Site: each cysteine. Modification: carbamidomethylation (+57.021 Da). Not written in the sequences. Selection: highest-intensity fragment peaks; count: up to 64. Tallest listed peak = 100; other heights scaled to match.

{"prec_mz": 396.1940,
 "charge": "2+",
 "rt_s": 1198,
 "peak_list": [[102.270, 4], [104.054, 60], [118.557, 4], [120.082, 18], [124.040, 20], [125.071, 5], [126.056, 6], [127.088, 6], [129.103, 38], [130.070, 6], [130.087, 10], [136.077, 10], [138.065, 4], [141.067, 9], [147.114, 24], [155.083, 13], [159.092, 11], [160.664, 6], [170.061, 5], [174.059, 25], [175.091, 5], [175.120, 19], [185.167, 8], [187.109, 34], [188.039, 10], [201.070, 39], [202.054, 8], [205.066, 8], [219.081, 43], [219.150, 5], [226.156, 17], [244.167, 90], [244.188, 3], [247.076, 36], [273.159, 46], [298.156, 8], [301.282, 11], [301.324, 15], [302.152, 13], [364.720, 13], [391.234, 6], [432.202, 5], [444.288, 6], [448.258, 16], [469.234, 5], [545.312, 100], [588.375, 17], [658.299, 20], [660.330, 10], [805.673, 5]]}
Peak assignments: 147.114: y1 +K, 244.167: y2 +P, 391.234: y3 +F, 448.258: y4 +G, 545.312: y5 +P, 273.159: y5^2, 247.076: b2 +MD, 129.103: y1-H2O, 130.087: y1-NH3, 226.156: y2-H2O, 219.081: a2, 127.088: int(PG-CO), 155.083: int(PG), 302.152: int(PGF), 104.054: immonium M, 120.082: immonium F
Possible identities:
1. MDPGFPK - 99%
Elemental formula: C36H54N8O10S
Error: +6.4 ppm
Backbone bonds with an ion: 5 of 6
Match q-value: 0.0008
Protein's organism: Homo sapiens
Precursor neutral mass: 790.373 Da

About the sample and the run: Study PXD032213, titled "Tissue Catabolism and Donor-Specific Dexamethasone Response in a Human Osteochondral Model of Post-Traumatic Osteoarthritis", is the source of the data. The biological source of the sample is Homo sapiens. Recorded for this sample: material: explant culture medium; clinical group: normal (Collins grade 0-1); treatment: no treatment; time: pooled medium days 3-21; medium: low-glucose phenol red-free DMEM. Peptides were generated by digestion with trypsin. Recorded with HCD fragmentation (instrument: Q Exactive HF-X).